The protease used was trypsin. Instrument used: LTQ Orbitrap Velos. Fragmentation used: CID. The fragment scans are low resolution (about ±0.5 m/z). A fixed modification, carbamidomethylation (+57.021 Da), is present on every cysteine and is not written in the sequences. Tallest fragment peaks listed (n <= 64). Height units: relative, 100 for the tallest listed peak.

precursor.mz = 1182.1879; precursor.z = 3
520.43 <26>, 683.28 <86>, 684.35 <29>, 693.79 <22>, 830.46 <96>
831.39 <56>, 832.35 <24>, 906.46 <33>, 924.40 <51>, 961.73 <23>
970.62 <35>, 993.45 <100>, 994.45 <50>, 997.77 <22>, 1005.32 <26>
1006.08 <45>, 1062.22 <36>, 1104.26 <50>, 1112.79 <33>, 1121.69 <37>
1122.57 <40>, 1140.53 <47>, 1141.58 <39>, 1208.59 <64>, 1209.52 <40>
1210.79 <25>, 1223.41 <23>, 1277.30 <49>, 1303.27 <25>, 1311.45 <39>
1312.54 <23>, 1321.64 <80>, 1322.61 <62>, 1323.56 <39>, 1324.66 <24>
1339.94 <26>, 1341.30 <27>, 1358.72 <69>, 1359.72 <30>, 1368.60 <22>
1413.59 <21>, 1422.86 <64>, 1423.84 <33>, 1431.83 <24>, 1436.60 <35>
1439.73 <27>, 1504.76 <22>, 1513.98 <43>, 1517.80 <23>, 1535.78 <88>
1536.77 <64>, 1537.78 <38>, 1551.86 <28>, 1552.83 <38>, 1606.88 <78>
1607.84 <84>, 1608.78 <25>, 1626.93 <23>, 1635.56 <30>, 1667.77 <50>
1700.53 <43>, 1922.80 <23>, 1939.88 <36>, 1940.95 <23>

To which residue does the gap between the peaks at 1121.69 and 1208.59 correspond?
A difference of 86.90 is observed; it matches serine (S), residue mass 87.03.

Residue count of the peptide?
Residue count: 31.

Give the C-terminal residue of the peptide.
Lysine (K).

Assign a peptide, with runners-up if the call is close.
SHMPQETISFYTIAGSQDDNNSQYFYNGAMK [very high, 99%]

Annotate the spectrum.
520.43	y5
683.28	y6
830.46	y7
993.45	y8
1121.69	y9
1208.59	y10
1322.61	y11
1436.60	y12
1551.86	y13
1005.32	y18++
1062.22	y19++
1112.79	y20++
1311.45	y23++
924.40	b8
1321.64	b11
1535.78	b13
1606.88	b14
997.77	b18++
1431.83	b25++
906.46	b8-H2O
1140.53	b10-H2O
1517.80	b13-H2O
684.35	y6 isotope
831.39	y7 isotope
994.45	y8 isotope
1141.58	b10-H2O isotope
1209.52	y10 isotope
1323.56	y11 isotope
1536.77	b13 isotope
1607.84	b14 isotope

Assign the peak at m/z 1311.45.
The peak at m/z 1311.45 is assigned to y23++, which represents the last 23 residues (SFYTIAGSQDDNNSQYFYNGAMK), charge 2+.

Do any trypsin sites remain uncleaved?
No site was missed.

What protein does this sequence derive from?
46 kDa surface antigen (p46, P0C0J7, Mesomycoplasma hyopneumoniae), residues 192 to 222.